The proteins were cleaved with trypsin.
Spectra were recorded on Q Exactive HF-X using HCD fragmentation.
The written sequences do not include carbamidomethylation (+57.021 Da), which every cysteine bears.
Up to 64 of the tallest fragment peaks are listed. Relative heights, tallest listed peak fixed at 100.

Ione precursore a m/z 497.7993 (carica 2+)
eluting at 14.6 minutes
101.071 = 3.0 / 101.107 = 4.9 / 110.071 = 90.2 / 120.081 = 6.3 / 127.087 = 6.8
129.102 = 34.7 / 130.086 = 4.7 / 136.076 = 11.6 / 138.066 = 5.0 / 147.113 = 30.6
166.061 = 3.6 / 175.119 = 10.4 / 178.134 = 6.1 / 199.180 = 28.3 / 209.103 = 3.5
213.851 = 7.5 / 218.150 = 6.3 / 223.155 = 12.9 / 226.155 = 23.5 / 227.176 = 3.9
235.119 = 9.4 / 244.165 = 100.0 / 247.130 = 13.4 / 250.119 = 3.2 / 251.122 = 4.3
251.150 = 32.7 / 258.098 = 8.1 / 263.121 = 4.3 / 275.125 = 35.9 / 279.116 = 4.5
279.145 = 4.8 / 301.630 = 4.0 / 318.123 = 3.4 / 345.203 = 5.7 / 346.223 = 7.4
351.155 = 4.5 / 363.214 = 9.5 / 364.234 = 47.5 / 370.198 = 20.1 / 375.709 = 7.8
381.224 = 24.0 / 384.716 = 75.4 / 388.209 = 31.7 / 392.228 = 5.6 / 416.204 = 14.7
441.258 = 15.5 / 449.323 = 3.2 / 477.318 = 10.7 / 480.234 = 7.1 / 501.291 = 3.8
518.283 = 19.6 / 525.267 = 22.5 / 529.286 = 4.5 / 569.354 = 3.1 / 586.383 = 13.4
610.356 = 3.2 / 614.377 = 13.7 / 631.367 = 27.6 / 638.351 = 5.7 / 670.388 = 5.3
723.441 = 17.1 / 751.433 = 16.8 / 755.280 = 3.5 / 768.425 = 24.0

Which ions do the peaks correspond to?
147.11  y1
244.17  y2
381.22  y3
518.28  y4
631.37  y5
768.43  y6
384.72  y6++
441.26  y7++
227.18  b2
364.23  b3
477.32  b4
614.38  b5
751.43  b6
129.10  y1-H2O
130.09  y1-NH3
226.16  y2-H2O
363.21  y3-H2O
346.22  b3-H2O
199.18  a2
449.32  a4
586.38  a5
723.44  a6
223.16  internal-LH-CO
235.12  internal-HP
247.13  internal-HH-CO
251.15  internal-LH
275.13  internal-HH
388.21  internal-HLH
501.29  internal-LHLH
525.27  internal-HLHH
101.11  Imm-K
110.07  Imm-H

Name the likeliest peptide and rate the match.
{"LLHLHHPK": 0.99}